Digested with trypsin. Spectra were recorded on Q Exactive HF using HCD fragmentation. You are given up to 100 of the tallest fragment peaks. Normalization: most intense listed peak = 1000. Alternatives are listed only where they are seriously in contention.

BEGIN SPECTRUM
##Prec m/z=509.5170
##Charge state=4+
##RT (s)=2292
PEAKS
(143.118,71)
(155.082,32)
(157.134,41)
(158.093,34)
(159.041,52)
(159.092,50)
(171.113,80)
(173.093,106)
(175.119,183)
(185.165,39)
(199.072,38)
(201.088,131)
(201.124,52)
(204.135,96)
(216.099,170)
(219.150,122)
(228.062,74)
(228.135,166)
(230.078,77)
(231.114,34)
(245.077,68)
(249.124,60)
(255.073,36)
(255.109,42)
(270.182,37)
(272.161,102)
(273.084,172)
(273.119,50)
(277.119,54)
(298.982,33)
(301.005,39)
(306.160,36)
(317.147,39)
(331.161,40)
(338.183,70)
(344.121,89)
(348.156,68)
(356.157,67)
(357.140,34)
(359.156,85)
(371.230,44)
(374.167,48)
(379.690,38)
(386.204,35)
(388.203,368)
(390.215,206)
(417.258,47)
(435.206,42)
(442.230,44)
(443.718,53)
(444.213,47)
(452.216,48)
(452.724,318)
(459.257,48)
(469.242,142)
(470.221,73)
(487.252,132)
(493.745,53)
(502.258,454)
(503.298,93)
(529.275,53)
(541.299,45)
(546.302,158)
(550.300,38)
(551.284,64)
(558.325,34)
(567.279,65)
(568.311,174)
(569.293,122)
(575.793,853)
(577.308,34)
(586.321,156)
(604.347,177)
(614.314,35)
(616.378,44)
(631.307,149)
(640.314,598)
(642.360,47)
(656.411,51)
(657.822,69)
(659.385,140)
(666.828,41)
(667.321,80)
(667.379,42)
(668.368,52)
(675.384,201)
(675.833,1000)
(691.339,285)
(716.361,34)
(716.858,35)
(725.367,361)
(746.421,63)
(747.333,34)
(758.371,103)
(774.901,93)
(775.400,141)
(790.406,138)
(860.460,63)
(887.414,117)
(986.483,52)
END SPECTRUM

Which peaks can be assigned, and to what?
ion	m/z
y_1+ +R	175.12
y_2+ +Y	338.18
y_6+	775.40
y_6++	388.20
y_7++ +E	452.72
y_8++ +V	502.26
y_9++ +F	575.79
y_10++ +E	640.31
y_11++ +A	675.83
y_12++ +V	725.37
y_13++ +V	774.90
b_2+ +TN	216.10
b_3+ +T	317.15
b_4+ +G	374.17
b_5+ +L	487.25
b_6+ +V	586.32
y_1-NH3+	158.09
y_4-NH3+	614.31
y_6-NH3+	758.37
y_6-NH3++	379.69
y_7-NH3+	887.41
y_7-H2O++	443.72
y_7-NH3++	444.21
y_8-NH3+	986.48
y_8-NH3++	493.75
y_9-NH3++	567.28
y_10-H2O++	631.31
y_11-H2O++	666.83
y_11-NH3++	667.32
y_12-H2O++	716.36
y_12-NH3++	716.86
b_2-NH3+	199.07
b_4-H2O+	356.16
b_4-NH3+	357.14
b_5-H2O+	469.24
b_5-NH3+	470.22
b_6-H2O+	568.31
b_6-NH3+	569.29
b_7-H2O+	667.38
b_7-NH3+	668.37
a_5+	459.26
a_6+	558.33
internal GL-CO	143.12
internal GL	171.11
internal AE-CO	173.09
internal AE	201.09
internal EF-CO	249.12
internal NTG-H2O	255.11
internal GLV	270.18
internal TGL	272.16
internal NTG	273.12
internal EF	277.12
internal AEF	348.16
internal TGLV	371.23
internal NTGL	386.20

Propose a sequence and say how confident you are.
TNTGLVVAEFVEGSHRYR (0.99)

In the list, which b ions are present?
b2, b3, b4, b5 and b6.

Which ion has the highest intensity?
m/z 675.833 is labelled y_11++, which refers to the last 11 residues (AEFVEGSHRYR), charge 2+.